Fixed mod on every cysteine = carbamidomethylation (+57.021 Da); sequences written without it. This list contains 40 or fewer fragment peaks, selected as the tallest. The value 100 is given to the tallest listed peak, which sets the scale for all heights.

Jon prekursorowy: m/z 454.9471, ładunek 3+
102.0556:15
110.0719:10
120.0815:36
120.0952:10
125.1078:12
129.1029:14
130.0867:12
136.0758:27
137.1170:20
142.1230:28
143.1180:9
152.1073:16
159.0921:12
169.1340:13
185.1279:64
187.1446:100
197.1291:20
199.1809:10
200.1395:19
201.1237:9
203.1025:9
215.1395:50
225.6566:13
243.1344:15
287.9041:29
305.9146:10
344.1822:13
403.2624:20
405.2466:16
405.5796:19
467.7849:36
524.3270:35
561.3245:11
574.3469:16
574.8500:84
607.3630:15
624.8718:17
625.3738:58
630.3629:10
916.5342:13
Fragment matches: y1 185.1279; y3²⁺ 225.6566; y6²⁺ 403.2624; y7²⁺ 467.7849; y8²⁺ 524.3270; y9²⁺ 574.8500; y10²⁺ 625.3738; b2 215.1395; b2-H2O 197.1291; a2 187.1446; internal TT 203.1025; internal LE 243.1344; internal TLE 344.1822; imm(E) 102.0556
Candidate: LTTLELLEVR[+10.0083]R[+10.0083]
Confidence: 0.99
Mods: a heavy SILAC label on R10 and a heavy SILAC label on R11 | Elemental formula: C47[13C]12H107N9[15N]8O18 | Monoisotopic mass: 1361.8145 Da | Explained intensity: 56% | Protein match: Spectrin beta chain, non-erythrocytic 1 (SPTBN1, Q01082) | Position in protein: 2079-2089 | Residues whose order the peaks leave open: L6-E8, V9-R10

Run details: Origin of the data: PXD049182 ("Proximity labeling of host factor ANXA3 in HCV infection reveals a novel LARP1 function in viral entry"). Enzyme used for proteolysis: trypsin. Instrument: Q Exactive (fragmentation by HCD).